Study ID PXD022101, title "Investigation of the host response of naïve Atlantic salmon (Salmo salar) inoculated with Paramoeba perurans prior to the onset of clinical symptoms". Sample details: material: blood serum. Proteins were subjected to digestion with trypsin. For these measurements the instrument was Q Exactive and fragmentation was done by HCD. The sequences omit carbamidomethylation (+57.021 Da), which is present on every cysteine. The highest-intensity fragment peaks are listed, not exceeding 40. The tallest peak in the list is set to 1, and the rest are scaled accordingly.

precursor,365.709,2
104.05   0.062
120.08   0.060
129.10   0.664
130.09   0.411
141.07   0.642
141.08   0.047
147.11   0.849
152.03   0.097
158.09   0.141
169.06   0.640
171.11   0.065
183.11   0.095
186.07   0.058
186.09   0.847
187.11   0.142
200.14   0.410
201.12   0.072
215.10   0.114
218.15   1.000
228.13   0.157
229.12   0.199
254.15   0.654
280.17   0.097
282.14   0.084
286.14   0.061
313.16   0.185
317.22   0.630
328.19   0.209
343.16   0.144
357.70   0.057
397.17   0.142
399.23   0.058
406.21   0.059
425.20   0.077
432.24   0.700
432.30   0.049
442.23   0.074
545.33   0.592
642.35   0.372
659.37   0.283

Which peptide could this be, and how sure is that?
1. ANIDVAK | 0.99

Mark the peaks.
y1-H2O at 129.10; y1-NH3 at 130.09; y1 at 147.11; a2 at 158.09; b2-NH3 at 169.06; internal VA at 171.11; b2 at 186.09; internal DV-CO at 187.11; y2-H2O at 200.14; y2-NH3 at 201.12; internal DV at 215.10; y2 at 218.15; internal NI at 228.13; internal ID at 229.12; b3-NH3 at 282.14; internal DVA at 286.14; y3 at 317.22; internal IDV at 328.19; internal NID at 343.16; b4-NH3 at 397.17; internal IDVA at 399.23; y4 at 432.24; internal NIDV at 442.23; y5 at 545.33; y6-NH3 at 642.35; y6 at 659.37

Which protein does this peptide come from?
Major histocompatibility complex class I-related gene protein isoform X1 (LOC106588402, A0A1S3PYN4), residues 92 to 98 (shared; other genes: 4).

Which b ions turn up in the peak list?
b2.